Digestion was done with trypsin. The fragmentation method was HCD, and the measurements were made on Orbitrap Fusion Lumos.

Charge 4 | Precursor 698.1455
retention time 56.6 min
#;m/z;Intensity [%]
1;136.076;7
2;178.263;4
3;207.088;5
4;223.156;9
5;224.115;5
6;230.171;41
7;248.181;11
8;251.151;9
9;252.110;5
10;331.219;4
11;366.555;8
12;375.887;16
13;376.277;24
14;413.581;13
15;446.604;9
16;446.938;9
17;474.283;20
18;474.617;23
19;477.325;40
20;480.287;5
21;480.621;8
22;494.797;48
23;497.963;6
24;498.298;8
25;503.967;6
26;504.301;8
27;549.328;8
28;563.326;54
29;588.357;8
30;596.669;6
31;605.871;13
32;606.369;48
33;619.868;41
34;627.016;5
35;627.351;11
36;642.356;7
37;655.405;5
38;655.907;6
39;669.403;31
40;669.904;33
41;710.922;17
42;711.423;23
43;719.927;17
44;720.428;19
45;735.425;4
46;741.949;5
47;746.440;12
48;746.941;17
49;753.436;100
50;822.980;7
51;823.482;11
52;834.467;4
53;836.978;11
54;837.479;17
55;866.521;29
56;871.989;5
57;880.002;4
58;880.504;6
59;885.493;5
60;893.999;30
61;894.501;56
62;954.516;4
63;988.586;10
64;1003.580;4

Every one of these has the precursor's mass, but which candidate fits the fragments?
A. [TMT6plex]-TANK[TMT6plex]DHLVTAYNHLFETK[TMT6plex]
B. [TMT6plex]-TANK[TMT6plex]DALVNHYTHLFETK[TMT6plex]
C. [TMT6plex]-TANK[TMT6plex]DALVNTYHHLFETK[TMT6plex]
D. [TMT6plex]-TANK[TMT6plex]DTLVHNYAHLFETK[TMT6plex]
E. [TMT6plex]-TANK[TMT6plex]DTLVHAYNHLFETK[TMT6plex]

A

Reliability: firm, 99%
Peak identities: 136.076: Y immonium; 223.156: internal-HL-CO; 224.115: internal-NH-CO; 230.171: tag ion; 251.151: internal-HL; 252.110: internal-NH; 331.219: b1; 375.887: b6 3+; 376.277: y1; 413.581: b7 3+; 446.604: b8 3+; 446.938: b8 3+ isotope; 477.325: y2; 480.287: b9 3+; 480.621: b9 3+ isotope; 494.797: b5 2+; 503.967: b10 3+; 504.301: b10 3+ isotope; 563.326: b6 2+; 588.357: y3-H2O; 606.369: y3; 619.868: b7 2+; 669.403: b8 2+; 669.904: b8 2+ isotope; 710.922: b9-H2O 2+; 711.423: b9-H2O 2+ isotope; 719.927: b9 2+; 720.428: b9 2+ isotope; 735.425: y4-H2O; 746.440: b10-H2O 2+; 746.941: b10-H2O 2+ isotope; 753.436: y4; 836.978: b11 2+; 837.479: b11 2+ isotope; 866.521: y5; 885.493: b12-NH3 2+; 893.999: b12 2+; 894.501: b12 2+ isotope; 988.586: b5; 1003.580: y6